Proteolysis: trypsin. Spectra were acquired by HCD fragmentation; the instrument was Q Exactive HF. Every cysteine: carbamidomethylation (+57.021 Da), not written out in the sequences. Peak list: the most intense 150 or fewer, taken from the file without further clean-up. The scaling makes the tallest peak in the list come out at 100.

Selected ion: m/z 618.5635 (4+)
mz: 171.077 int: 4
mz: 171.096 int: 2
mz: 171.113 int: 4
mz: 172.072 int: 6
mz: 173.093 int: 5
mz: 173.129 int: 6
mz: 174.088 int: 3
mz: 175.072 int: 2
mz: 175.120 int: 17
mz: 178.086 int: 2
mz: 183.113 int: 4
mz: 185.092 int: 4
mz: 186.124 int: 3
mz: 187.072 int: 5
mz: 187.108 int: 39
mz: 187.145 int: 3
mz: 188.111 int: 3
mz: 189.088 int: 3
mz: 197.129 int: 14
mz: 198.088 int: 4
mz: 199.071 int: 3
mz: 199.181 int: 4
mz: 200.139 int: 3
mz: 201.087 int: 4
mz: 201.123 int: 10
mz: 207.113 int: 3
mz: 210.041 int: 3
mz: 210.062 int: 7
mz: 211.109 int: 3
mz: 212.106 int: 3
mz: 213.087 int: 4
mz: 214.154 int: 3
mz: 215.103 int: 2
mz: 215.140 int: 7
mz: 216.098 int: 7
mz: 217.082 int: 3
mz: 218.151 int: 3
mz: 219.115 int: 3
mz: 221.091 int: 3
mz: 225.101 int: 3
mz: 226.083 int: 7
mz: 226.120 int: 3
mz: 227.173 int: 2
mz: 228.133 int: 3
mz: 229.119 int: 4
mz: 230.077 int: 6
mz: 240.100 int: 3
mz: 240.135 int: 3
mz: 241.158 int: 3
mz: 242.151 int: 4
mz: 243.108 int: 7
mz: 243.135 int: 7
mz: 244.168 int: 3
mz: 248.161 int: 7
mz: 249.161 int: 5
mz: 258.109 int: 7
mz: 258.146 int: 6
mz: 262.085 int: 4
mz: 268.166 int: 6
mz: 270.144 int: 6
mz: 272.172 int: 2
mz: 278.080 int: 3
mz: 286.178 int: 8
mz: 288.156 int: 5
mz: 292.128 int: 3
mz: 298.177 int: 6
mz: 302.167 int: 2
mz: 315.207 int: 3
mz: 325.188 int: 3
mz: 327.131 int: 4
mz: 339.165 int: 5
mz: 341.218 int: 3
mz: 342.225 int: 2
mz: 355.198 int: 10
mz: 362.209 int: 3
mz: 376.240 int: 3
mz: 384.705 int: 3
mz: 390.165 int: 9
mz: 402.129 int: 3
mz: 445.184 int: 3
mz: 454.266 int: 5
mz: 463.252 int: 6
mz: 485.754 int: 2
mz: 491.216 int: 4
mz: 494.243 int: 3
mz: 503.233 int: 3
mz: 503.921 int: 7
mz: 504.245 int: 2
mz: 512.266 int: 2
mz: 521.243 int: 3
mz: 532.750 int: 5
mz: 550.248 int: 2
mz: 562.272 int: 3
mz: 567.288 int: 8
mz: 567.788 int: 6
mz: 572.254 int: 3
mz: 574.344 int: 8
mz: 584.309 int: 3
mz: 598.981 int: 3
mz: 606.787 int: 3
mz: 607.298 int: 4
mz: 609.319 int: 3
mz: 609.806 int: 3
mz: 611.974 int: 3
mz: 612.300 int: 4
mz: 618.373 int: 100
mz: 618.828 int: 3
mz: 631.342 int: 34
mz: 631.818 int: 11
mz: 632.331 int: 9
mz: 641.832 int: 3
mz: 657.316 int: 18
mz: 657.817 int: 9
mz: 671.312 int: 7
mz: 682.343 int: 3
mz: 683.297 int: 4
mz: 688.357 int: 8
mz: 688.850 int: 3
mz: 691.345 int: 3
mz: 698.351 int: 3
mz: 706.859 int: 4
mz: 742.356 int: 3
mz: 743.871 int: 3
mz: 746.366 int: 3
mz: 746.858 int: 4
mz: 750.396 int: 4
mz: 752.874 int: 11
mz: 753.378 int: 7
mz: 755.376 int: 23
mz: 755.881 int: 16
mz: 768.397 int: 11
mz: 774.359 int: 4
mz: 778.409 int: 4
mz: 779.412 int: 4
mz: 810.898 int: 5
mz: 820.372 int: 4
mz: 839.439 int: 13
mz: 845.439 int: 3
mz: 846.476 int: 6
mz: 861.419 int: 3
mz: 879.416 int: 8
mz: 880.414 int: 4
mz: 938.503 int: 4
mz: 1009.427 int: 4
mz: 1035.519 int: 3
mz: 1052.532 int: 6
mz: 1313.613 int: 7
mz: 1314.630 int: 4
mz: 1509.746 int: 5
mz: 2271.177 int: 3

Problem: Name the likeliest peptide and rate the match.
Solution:
#1 SVVSVTSSSQPVTCNVAHPATNTK (almost certain)

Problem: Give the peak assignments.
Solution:
mz,ion
187.108,b2
631.342,y6
755.376,y14^2
657.316,y12^2
755.881,y14^2 isotope
839.439,y8
768.397,y7
355.198,b4-H2O
390.165,SSSQ internal
657.817,y12^2 isotope
286.178,b3
503.921,y14^3
248.161,y2
1313.613,y12
268.166,b3-H2O
298.177,PVT internal
270.144,PAT internal
463.252,y4
454.266,b5-H2O
1509.746,y14
288.156,SVT internal
173.093,y3-NH3^2
810.898,y15-NH3^2
706.859,y13^2
746.858,y14-NH3^2
938.503,y9
750.396,y7-H2O
1035.519,y10-NH3
362.209,y3
572.254,PVTCN internal
384.705,y7^2
746.366,y14-H2O^2
445.184,CNVA internal
606.787,y11^2
325.188,QPV internal
188.111,b2 isotope

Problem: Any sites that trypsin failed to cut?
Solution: It has none.

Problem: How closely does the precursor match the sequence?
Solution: m/z calculated: 618.5603. Resulting error: +5.1 ppm.

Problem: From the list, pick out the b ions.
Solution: b2 and b3.